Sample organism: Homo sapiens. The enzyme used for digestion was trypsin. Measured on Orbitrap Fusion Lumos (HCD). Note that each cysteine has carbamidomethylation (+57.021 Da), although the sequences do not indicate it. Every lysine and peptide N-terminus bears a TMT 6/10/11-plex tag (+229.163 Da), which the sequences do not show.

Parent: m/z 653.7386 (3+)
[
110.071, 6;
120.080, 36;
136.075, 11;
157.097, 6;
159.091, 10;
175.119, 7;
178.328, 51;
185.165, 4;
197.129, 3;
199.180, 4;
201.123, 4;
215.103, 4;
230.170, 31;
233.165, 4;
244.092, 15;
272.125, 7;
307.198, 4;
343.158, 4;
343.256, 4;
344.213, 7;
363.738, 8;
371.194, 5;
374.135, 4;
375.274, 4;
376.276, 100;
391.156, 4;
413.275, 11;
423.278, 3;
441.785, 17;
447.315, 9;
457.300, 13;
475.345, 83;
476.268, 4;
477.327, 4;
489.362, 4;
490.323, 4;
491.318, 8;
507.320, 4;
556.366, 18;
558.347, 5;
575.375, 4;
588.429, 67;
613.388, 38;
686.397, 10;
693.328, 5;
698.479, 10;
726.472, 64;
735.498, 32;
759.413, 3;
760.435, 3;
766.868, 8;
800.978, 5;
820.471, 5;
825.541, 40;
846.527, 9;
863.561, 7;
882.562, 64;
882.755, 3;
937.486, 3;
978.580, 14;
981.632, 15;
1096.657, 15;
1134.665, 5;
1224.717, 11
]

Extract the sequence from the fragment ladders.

Precursor (3+) at m/z 653.7386: neutral mass 1958.194 Da.

y ladder, starting at 19.018 for water plus a proton, read from the C-terminus:
y1 376.276: +357.258 = K(+229.16)
y2 475.345: +99.069 = V
y3 588.429: +113.084 = L/I
y4 735.498: +147.069 = F
y5 863.561: +128.063 = Q
y6 978.580: +115.019 = D
y 1134.665: +156.085 = perhaps R, or G + V (order unknown)
From the last y ion to the intact peptide (MH+): 824.54 = an unread stretch

b series, N-terminal residue first, counted from a proton (1.007):
b1 344.213: +343.206 = N with the terminal +229.16
b2 457.300: +113.087 = L/I
b3 556.366: +99.066 = V
b4 613.388: +57.022 = G
b5 726.472: +113.084 = L/I
b6 825.541: +99.069 = V
b7 882.562: +57.021 = G
b8 981.632: +99.070 = V
b9 1096.657: +115.025 = D
b10 1224.717: +128.060 = Q

So the match is NIVGLVGVDQFLVK, and its mass works out to 1958.197 Da. Caveat: nothing in these steps tells L from I.

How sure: confident
Marked peaks: imm(F) 120.08, int. VG 157.10, int. VD 215.10, cleaved tag 230.17, int. DQ 244.09, int. GVD 272.13, b1 344.21, int. VGVD 371.19, y1 376.28, b2 457.30, y2 475.35, b3 556.37, y3 588.43, b4 613.39, a5 698.48, b5 726.47, y4 735.50, b6 825.54, y5-NH3 846.53, y5 863.56, b7 882.56, y6 978.58, b8 981.63, b9 1096.66, y8 1134.67, b10 1224.72